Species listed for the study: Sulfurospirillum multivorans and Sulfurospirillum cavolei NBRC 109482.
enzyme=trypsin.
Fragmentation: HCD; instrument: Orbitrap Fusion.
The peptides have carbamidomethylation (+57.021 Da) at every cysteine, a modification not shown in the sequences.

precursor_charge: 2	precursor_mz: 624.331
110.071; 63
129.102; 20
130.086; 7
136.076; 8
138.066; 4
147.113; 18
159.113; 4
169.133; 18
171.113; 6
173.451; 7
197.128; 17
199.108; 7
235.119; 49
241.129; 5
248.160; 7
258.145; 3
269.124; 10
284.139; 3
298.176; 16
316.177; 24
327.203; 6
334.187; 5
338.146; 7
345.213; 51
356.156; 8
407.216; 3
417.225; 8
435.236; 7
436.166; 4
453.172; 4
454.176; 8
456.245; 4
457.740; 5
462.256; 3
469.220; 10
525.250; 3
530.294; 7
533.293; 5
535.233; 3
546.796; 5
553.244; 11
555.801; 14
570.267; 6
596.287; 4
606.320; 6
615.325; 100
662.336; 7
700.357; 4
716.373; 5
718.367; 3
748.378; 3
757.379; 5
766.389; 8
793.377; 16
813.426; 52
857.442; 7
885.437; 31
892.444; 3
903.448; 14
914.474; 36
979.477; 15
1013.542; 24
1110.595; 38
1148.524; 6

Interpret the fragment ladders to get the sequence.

The precursor at m/z 624.331 with charge 2+ has a neutral mass of 1246.647 Da.

Reading the y ions from the C-terminus, with water plus a proton (19.018) as the start:
y1 147.113: +128.095 = K
y2 248.160: +101.047 = T
y3 345.213: +97.053 = P
y5 530.294: +185.081 = a gap that could be A + N, or G + Q
y6 716.373: +186.079 = W
y7 813.426: +97.053 = P
y8 914.474: +101.048 = T
y9 1013.542: +99.068 = V
y10 1110.595: +97.053 = P
Taking the last y ion from MH+ leaves 137.06 = H

b series, N-terminal residue first, counted from a proton (1.007):
b2 235.119: +234.112 = a gap that could be A + Y, or F + S, or H + P
b3 334.187: +99.068 = V
b4 435.236: +101.049 = T
b6 718.367: +283.131 = a gap that could be P + W
b8 903.448: +185.081 = a gap that could be A + N, or G + Q
MH+ less water exceeds the last b ion by 326.20, corresponding to an open gap

Result: HPVTPW(185.081 Da)PTK, incomplete where a mass is shown.

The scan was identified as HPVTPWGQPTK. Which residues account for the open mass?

- GQ: calculated 185.080, observed 185.081
Total: 1246.646 Da calculated, 1246.647 Da from the precursor.

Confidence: near certain
Assignments: immonium H = 110.071 | y1-18 = 129.102 | y1-17 = 130.086 | y1 = 147.113 | int PV-28 = 169.133 | int TP-28 = 171.113 | int PV = 197.128 | int TP = 199.108 | b2 = 235.119 | y2 = 248.160 | int PW = 284.139 | int PVT = 298.176 | b3-18 = 316.177 | y3-18 = 327.203 | b3 = 334.187 | y3 = 345.213 | y7^2 = 407.216 | b4-18 = 417.225 | b4 = 435.236 | y4-17 = 456.245 | y8^2 = 457.740 | int PWGQ = 469.220 | y5 = 530.294 | y10-18^2 = 546.796 | y10^2 = 555.801 | prec-18^2 = 615.325 | b6-18 = 700.357 | y6 = 716.373 | b6 = 718.367 | b7-18 = 757.379 | y7 = 813.426 | b8-18 = 885.437 | b8 = 903.448 | y8 = 914.474 | y9 = 1013.542 | y10 = 1110.595